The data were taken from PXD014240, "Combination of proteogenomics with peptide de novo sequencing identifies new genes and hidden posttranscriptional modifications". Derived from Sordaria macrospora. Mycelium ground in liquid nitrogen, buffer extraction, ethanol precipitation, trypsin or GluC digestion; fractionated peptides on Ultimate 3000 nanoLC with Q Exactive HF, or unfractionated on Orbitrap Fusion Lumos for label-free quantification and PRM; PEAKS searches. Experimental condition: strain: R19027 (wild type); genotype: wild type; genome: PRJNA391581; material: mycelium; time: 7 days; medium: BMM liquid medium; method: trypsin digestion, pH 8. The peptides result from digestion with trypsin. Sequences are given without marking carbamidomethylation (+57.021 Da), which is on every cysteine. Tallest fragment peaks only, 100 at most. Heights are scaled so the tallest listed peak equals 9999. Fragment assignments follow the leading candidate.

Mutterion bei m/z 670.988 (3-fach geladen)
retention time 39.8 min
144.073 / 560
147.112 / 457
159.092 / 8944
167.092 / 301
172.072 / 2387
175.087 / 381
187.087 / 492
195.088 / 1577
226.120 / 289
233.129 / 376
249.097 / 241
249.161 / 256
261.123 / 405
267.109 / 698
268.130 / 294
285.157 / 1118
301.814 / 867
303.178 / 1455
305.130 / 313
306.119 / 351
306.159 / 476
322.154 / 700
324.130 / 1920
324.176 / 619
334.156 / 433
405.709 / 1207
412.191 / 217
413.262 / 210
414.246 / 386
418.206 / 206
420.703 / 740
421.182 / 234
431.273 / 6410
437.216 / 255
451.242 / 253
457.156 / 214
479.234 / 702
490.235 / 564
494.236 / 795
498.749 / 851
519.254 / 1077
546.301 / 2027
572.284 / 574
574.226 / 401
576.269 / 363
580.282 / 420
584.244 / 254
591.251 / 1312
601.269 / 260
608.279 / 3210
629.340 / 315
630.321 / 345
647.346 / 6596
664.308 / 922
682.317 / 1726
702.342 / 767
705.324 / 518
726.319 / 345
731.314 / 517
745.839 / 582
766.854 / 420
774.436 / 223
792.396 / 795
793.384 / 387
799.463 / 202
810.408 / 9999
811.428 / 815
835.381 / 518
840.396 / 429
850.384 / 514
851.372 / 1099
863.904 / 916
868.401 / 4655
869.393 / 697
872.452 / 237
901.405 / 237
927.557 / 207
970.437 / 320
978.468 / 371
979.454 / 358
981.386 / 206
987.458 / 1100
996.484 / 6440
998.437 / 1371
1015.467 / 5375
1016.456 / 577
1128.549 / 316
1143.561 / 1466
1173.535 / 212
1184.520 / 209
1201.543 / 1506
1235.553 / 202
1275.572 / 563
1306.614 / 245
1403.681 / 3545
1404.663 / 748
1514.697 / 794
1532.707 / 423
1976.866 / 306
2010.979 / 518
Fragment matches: [(147.11, "y1"), (431.27, "y3"), (546.30, "y4"), (647.35, "y5"), (324.18, "y5^2+"), (810.41, "y6"), (405.71, "y6^2+"), (996.48, "y7"), (498.75, "y7^2+"), (1143.56, "y8"), (572.28, "y8^2+"), (1306.61, "y9"), (1403.68, "y10"), (702.34, "y10^2+"), (1532.71, "y11"), (766.85, "y11^2+"), (835.38, "y12^2+"), (863.90, "y13^2+"), (576.27, "y13^3+"), (172.07, "b2"), (285.16, "b3"), (479.23, "b5"), (608.28, "b6"), (705.32, "b7"), (868.40, "b8"), (1015.47, "b9"), (1201.54, "b10"), (601.27, "b10^2+"), (413.26, "y3-18"), (414.25, "y3-17"), (629.34, "y5-18"), (630.32, "y5-17"), (792.40, "y6-18"), (793.38, "y6-17"), (978.47, "y7-18"), (979.45, "y7-17"), (490.24, "y7-17^2+"), (1514.70, "y11-18"), (268.13, "b3-17"), (591.25, "b6-17"), (850.38, "b8-18"), (851.37, "b8-17"), (998.44, "b9-17"), (1184.52, "b10-17"), (451.24, "a5"), (580.28, "a6"), (840.40, "a8"), (167.09, "int GH-28"), (195.09, "int GH"), (233.13, "int PY-28"), (249.10, "int HE-18"), (261.12, "int PY"), (267.11, "int HE"), (306.12, "int GHE-18"), (306.16, "int FW-28"), (324.13, "int GHE"), (334.16, "int FW"), (421.18, "int GHEP"), (437.22, "int IGHE"), (159.09, "imm. W")]
Assignment: NGIGHEPYFWYTDQRK
Reliability: very high
PTMs: none | Chemical formula: C93H127N25O26 | Monoisotopic mass: 2009.9384 Da | Share of listed intensity explained: 81% | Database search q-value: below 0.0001 | From protein: asparagine--tRNA ligase (SMACR_02218, A0A8S8ZUV0) | Residues: 524-539 | Protein's organism: Sordaria macrospora | Measured neutral mass: 2009.942 Da | Residues the ladder does not order: N1-G2, Q14-R15